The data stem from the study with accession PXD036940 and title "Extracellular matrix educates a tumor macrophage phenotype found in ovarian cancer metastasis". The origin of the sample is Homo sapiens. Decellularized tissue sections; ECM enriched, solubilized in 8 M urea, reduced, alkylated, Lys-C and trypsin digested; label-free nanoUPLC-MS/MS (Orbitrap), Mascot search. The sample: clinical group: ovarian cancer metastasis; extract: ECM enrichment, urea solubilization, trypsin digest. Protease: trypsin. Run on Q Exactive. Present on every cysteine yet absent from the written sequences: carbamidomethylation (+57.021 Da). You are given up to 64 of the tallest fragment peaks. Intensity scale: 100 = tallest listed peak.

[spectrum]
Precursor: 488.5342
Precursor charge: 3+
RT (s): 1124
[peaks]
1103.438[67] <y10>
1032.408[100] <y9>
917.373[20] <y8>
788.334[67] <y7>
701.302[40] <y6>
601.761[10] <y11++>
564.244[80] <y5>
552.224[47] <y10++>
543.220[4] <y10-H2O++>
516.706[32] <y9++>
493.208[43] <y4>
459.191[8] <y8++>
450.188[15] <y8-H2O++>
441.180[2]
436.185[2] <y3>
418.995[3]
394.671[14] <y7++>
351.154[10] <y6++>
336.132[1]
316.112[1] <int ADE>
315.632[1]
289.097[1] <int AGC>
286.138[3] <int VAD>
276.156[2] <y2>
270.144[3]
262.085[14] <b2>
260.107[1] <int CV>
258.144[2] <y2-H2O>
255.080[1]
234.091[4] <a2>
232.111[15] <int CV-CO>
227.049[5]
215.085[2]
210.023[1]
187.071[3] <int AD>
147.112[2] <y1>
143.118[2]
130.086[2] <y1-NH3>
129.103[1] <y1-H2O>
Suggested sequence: TCVADESHAGCEK
Match probability: 0.99
Formula: C56H90N18O24S2
Calculated monoisotopic mass: 1462.5817 Da
Precursor mass error: -0.6 ppm
Matched intensity: 97%
Bond coverage: 11 of 12
Source protein: Albumin (ALB, P02769)
Position in protein: 76-88
Protein's organism: Bos taurus
Order taken from the database: T1-C2